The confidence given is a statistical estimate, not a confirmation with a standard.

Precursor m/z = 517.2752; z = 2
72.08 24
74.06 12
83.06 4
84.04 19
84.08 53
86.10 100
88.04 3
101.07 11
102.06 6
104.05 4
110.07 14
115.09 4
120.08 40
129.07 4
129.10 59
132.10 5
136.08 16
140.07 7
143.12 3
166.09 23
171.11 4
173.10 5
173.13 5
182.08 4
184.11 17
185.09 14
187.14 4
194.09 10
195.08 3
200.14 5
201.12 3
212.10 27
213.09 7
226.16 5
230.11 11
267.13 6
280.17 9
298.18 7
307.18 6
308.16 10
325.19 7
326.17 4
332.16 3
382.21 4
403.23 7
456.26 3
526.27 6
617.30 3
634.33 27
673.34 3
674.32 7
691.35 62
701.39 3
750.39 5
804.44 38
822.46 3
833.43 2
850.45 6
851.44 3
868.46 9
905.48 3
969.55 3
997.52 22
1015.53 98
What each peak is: 166.09 y(1)+, 267.13 y(2)+, 634.33 y(5)+, 691.35 y(6)+, 804.44 y(7)+, 905.48 y(8)+, 230.11 b(2)+, 868.46 b(8)+, 617.30 y(5)-NH3+, 673.34 y(6)-H2O+, 674.32 y(6)-NH3+, 212.10 b(2)-H2O+, 213.09 b(2)-NH3+, 325.19 b(3)-H2O+, 326.17 b(3)-NH3+, 382.21 b(4)-H2O+, 750.39 b(7)-NH3+, 850.45 b(8)-H2O+, 851.44 b(8)-NH3+, 101.07 a(1)+, 143.12 internal-IG-CO, 171.11 internal-IG, 74.06 T immonium, 84.04 Q-NH3 immonium, 86.10 L/I immonium, 120.08 F immonium
Match: QTIGPRNTF (prob. 0.99)
PTMs: none
Chemical formula: C45H72N14O14
Theoretical neutral mass: 1032.5352 Da
Mass error: +0.6 ppm
Share of listed intensity explained: 49%
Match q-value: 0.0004
Species: Homo sapiens
Precursor neutral mass: 1032.536 Da

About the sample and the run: Organisms in this study: Homo sapiens and Human immunodeficiency virus 1. Sample conditions: strain: CD4.221-C*12:02; material: B lymphoblastoid cells; treatment: HIV-1 NL4-3 PolV472A infection; genotype: virus Pol V472A mutant; time: 3 days post infection; extract: HLA class I peptides (W6/32 immunoprecipitation); fraction: even fraction pool. No protease was used to prepare these peptides. Data were collected on Q Exactive HF.